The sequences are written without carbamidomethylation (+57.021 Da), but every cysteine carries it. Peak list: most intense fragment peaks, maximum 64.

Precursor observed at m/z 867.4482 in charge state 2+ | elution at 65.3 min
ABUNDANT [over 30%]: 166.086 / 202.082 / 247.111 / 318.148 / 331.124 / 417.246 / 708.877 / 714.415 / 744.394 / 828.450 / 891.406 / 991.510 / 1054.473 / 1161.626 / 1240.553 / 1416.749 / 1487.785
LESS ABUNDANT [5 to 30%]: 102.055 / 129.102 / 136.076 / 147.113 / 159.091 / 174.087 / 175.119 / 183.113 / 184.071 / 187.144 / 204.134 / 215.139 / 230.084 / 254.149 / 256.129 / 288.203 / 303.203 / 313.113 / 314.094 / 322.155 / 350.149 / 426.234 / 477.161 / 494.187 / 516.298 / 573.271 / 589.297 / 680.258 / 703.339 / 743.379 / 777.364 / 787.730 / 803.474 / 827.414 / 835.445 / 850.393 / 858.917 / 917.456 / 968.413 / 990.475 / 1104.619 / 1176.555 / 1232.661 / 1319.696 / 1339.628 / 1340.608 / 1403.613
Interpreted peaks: 129.102: y1-H2O, 136.076: imm. Y, 147.113: y1, 183.113: b2-CH4SO, 204.134: y2, 247.111: b2, 254.149: b3-CH4SO, 256.129: internal APS, 303.203: y3, 318.148: b3, 417.246: y4, 426.234: internal PSAGI, 573.271: b6, 589.297: internal PSAGIY, 708.877: y14^2, 714.415: y7, 743.379: b8, 744.394: y15^2, 828.450: y8, 835.445: prec-CH4SO^2, 1161.626: y11, 1232.661: y12, 1319.696: y13, 1416.749: y14, 1487.785: y15
First choice: VM[Oxidation]APSAGIYNPTVNVGK
Estimated probability: 0.99
Alternatives: none
Modifications: oxidation on M2 | Calculated mass: 1732.8818 Da | Intensity explained: 47% | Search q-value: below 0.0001 | Neutral mass: 1732.882 Da | Order taken from the database: V1-M2, G7-I8, P11-V13
Looks chimeric with: NSEYWYNNM[Oxidation]NNIR [z=2] - 175.119: y1, 202.082: b2, 288.203: y2, 331.124: b3, 494.187: b4, 777.364: y6, 891.406: y7, 1054.473: y8, 1240.553: y9, 1403.613: y10

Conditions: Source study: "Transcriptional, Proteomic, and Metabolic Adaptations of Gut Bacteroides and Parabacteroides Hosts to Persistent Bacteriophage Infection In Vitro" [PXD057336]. Peptides were generated by digestion with trypsin. Fragment spectra were generated by HCD and measured on Orbitrap Exploris 480.